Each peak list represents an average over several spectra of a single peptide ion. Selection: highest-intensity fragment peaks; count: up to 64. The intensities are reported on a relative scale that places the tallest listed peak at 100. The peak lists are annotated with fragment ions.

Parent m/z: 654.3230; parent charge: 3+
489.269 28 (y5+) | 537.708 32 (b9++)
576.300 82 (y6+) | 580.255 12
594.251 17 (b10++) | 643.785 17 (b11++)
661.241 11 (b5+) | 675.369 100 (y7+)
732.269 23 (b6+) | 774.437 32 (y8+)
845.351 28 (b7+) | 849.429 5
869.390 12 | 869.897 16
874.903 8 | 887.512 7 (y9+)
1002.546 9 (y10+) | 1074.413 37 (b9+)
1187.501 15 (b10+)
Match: YHNMDAINDLVVSGVASR, confident, 99%
Molecular formula: C83H133N25O28S; Calculated mass: 1959.9473 Da; Intensity explained: 89%; Order not fixed by the main ion series: Y1-D5, G14-R18

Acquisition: This sample is of Zea mays origin. Fragmentation was done with CID.